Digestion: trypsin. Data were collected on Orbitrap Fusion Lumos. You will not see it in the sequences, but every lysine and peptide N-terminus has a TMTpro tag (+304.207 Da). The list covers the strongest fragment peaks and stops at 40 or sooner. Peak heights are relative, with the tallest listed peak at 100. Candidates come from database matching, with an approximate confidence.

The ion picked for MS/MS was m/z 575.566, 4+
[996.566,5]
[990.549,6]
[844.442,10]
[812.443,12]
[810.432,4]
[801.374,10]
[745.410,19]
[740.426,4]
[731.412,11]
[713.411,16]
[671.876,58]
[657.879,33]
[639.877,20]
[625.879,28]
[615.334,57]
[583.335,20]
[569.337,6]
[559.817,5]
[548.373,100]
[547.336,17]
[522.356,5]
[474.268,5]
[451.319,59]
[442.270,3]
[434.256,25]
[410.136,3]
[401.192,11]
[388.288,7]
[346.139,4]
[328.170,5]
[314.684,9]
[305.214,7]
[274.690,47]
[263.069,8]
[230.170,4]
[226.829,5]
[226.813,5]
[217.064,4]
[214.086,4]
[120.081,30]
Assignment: EIPM(+15.99)RPGQLFM(+15.99)DPK
Chance of being right: 0.99
Modified residues: oxidation on M4 and oxidation on M11
Molecular formula: C90[13C]14H169N21[15N]4O28S2
Calculated mass: 2298.2361 Da
Explained intensity: 64%
Cleavages seen: 8 of 13
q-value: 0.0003
Observed mass: 2298.235 Da
Residues the ladder does not order: P3-R5, P6-Q8, M11-D12
Marked peaks: 451.319 (y1), 548.373 (y2), 274.690 (y2^2+), 810.432 (y4), 434.256 (b1), 547.336 (b2), 474.268 (b5^2+), 615.334 (b8^2+), 671.876 (b9^2+), 745.410 (b10^2+), 263.069 (M(+15.99)D internal), 410.136 (FM(+15.99)D internal), 120.081 (imm(F)), 305.214 (whole tag)